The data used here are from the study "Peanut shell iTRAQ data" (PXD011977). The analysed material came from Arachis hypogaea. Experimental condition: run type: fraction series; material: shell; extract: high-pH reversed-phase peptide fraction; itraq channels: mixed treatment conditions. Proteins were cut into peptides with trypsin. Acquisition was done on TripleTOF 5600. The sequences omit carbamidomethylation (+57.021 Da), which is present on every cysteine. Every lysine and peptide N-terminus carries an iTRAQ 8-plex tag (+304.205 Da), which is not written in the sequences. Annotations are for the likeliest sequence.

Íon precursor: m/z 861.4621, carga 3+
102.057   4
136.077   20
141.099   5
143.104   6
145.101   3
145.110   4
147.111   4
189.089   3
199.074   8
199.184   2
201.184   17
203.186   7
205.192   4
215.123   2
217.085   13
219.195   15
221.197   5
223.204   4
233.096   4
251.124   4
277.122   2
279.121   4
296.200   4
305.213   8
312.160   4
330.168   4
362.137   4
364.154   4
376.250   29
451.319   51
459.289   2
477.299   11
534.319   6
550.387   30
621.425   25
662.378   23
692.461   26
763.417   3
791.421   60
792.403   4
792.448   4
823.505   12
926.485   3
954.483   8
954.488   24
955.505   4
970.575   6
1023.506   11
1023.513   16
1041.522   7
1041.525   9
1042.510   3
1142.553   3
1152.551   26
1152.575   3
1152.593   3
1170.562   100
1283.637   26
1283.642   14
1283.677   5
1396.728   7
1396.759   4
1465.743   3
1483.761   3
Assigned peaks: 451.319: y1 +K, 550.387: y2 +V, 621.425: y3 +A, 692.461: y4 +A, 823.505: y5 +M, 970.575: y6 +F, 376.250: b1 +A, 477.299: b2 +T, 534.319: b3 +G, 662.378: b4 +Q, 791.421: b5 +E, 954.483: b6 +Y, 1041.522: b7 +S, 1170.562: b8 +E, 1283.642: b9 +L, 1396.728: b10 +L, 1483.761: b11 +S, 459.289: b2-H2O, 1023.506: b7-H2O, 1152.551: b8-H2O, 1465.743: b11-H2O, 926.485: a6, 330.168: internal SEL, 102.057: immonium E, 136.077: immonium Y, 305.213: cleaved tag
Leading candidate: ATGQEYSELLSEFMAAVK (very high)
PTMs: only the fixed ones
Theoretical neutral mass: 2581.3559 Da
Error: +3.3 ppm
Cleavages seen: 17 of 17